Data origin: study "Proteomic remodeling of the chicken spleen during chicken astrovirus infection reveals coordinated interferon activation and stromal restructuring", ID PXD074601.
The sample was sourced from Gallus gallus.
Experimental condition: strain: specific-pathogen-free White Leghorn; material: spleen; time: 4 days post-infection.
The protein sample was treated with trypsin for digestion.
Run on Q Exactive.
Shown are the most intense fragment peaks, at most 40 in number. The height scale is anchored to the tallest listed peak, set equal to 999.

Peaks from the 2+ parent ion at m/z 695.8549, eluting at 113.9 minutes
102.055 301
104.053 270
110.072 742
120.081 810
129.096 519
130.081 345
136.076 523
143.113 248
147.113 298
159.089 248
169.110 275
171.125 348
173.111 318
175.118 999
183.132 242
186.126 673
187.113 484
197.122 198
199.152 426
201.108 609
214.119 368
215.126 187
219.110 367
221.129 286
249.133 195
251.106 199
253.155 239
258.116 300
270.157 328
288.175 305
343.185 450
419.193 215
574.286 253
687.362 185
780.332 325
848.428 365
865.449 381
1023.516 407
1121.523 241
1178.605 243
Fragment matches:
ion	m/z
y1	175.118
y6	780.332
y9	1121.523
immonium E	102.055
immonium M	104.053
Shortlist:
#1 IRDLLPVMC[Methylthio]ER	0.90
Share of listed intensity explained: 15% | Bonds covered: 3 of 10 | Stretches of unproven order: I1-R2, D3-L5, P6-E10